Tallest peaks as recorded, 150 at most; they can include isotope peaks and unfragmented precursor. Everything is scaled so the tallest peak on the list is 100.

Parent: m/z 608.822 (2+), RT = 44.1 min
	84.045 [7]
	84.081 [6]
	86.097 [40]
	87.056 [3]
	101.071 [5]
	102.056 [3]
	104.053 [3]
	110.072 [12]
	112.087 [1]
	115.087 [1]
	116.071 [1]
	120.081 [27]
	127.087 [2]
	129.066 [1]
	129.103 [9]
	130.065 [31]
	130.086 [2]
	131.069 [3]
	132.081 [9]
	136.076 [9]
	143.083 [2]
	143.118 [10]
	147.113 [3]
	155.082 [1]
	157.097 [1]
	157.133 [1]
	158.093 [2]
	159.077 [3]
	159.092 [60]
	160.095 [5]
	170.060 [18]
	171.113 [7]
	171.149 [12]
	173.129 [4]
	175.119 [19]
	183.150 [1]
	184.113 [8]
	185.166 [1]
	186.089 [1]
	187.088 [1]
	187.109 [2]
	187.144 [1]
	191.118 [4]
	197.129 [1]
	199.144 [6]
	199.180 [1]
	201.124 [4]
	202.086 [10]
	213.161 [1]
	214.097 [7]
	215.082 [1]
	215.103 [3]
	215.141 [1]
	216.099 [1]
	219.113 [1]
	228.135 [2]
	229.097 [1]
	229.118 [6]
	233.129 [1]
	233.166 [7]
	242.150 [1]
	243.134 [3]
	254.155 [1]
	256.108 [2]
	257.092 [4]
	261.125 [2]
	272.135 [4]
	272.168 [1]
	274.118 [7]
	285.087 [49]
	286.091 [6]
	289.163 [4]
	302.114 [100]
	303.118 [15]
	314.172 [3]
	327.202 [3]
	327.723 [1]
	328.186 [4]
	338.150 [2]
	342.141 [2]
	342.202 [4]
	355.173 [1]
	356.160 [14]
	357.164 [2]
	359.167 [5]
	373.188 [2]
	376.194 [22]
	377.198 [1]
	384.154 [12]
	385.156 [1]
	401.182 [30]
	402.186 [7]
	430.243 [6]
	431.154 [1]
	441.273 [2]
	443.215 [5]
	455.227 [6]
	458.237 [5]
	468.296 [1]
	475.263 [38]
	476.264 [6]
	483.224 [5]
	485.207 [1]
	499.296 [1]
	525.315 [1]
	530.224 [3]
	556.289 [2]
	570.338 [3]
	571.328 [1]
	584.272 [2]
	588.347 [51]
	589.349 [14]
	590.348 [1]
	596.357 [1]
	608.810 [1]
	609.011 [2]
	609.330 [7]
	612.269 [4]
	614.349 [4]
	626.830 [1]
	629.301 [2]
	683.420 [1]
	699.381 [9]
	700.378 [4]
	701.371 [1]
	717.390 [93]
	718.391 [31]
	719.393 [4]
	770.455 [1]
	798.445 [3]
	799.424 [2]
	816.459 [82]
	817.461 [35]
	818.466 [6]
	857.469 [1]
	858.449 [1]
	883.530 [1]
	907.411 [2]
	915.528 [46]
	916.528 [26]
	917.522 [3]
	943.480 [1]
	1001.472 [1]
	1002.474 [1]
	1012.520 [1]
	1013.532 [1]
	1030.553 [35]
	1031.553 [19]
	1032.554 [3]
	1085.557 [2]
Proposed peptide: WDVVEIVSNR (very high, 99%)
Chemical formula: C54H85N15O17
Theoretical neutral mass: 1215.6248 Da
Bonds covered: 9 of 9
Measured neutral mass: 1215.629 Da
Residues whose order the peaks leave open: none
Assignments: 302.114 [b2], 717.390 [y6], 816.459 [y7], 159.092 [imm(W)], 588.347 [y5], 915.528 [y8], 86.097 [imm(L/I)], 475.263 [y4], 817.461 [y7 13C], 1030.553 [y9], 718.391 [y6 13C], 401.182 [b3], 916.528 [y8 13C], 376.194 [y3], 1031.553 [y9 13C], 175.119 [y1], 303.118 [b2 13C], 589.349 [y5 13C], 171.149 [int VV-CO], 699.381 [y6-H2O], 84.045 [imm(E-H2O)], 402.186 [b3 13C], 274.118 [a2], 476.264 [y4 13C], 818.466 [y7 13C2], 199.144 [int VV], 229.118 [int VE], 359.167 [y3-NH3], 458.237 [y4-NH3], 160.095 [imm(W) 13C], 443.215 [int DVVE], 700.378 [y6-H2O 13C], 342.202 [int VEI], 289.163 [y2], 272.135 [y2-NH3], 328.186 [int VVE], 201.124 [int VE-CO], 719.393 [y6 13C2], 314.172 [int DVV], 87.056 [imm(N)], 215.103 [int DV], 1032.554 [y9 13C2], 102.056 [imm(E)], 243.134 [int EI], 798.445 [y7-H2O], 570.338 [y5-H2O], 158.093 [y1-NH3], 441.273 [int VVEI], 373.188 [a3], 187.109 [int VS], 799.424 [y7-NH3], 112.087 [imm(R-NH3)], 1013.532 [y9-NH3], 185.166 [int IV-CO], 215.141 [int EI-CO], 377.198 [y3 13C], 213.161 [int IV], 590.348 [y5 13C2]

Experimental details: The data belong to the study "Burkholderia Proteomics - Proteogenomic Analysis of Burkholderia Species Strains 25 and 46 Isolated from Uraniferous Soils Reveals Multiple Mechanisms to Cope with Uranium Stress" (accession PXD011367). Species sampled: Burkholderia sp. H5.7(2011). Conditions of this sample: strain: SRS-46; genome: SAMN08567954; material: cells; treatment: untreated (no uranium); dose: 0 µM uranium; time: 1 day; medium: 4 M medium with 0.04% yeast extract. Digestion of the proteins employed trypsin. The peptides were measured on Q Exactive.